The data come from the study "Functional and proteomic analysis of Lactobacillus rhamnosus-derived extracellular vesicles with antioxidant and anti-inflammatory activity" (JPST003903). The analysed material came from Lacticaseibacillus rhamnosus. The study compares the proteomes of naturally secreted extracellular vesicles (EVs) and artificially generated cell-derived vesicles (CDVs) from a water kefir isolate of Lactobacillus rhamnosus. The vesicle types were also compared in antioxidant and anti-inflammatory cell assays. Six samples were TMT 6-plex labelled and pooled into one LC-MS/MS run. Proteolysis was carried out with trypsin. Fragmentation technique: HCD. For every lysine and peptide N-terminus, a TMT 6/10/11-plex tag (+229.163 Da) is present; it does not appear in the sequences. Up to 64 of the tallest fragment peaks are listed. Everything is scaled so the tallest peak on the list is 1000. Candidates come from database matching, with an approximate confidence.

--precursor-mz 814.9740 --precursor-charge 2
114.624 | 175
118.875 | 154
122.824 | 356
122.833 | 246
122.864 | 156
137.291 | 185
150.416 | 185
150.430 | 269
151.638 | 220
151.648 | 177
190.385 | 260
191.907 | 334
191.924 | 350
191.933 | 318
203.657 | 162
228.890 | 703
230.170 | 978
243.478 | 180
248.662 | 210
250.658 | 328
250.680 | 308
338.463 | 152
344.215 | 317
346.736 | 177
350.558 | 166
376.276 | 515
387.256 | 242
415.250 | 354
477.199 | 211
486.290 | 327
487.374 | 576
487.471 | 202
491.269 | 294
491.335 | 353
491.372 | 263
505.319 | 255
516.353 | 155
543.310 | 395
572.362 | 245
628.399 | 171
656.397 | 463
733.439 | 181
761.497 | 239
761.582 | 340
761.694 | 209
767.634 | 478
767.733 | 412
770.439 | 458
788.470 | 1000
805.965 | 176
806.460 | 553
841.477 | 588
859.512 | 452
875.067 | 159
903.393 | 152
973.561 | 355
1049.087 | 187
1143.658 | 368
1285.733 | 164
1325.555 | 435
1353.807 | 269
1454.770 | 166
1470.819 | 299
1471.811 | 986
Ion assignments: 230.170: tag ion, 344.215: b1, 376.276: y1, 387.256: a2, 415.250: b2, 486.290: b3, 505.319: y2, 543.310: b4, 628.399: a5, 656.397: b5, 770.439: b6, 788.470: y5, 805.965: p-H2O^2, 806.460: p-NH3^2, 841.477: b7, 859.512: y6, 973.561: y7, 1143.658: y9, 1285.733: y11
Candidates, best first:
* NAAGINAPSVEK (99%)
Error: +2.2 ppm
Measured neutral mass: 1627.933 Da